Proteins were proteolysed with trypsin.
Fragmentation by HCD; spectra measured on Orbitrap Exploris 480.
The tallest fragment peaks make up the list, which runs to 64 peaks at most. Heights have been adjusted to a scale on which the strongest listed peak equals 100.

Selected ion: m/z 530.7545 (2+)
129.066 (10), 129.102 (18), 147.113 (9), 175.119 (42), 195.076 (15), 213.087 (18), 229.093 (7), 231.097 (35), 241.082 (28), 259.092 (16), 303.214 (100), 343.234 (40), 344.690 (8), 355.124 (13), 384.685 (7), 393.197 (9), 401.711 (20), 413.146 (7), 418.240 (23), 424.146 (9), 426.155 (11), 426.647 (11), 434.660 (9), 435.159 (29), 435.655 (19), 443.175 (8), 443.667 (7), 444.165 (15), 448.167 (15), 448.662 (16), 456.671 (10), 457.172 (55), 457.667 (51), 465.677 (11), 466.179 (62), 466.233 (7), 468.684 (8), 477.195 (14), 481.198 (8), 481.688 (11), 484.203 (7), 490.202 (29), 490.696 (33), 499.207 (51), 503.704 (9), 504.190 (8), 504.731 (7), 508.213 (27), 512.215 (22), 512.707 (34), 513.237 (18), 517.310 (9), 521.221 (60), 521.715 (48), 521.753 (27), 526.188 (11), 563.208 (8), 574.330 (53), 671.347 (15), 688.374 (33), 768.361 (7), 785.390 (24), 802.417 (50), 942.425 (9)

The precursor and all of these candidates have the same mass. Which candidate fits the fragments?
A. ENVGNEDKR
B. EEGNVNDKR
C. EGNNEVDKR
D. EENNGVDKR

The answer is D, EENNGVDKR. b and y ions matched: 4 for A, 7 for B, 5 for C and 11 for D.

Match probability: 0.99
Peak identities:
mz,ion
175.119,y1
231.097,a2
241.082,b2-H2O
259.092,b2
303.214,y2
344.690,y6++
355.124,b3-H2O
393.197,y7-NH3++
401.711,y7++
418.240,y3
466.233,y8++
517.310,y4
521.753,prec-H2O++
526.188,b5-H2O
574.330,y5
671.347,y6-NH3
688.374,y6
785.390,y7-NH3
802.417,y7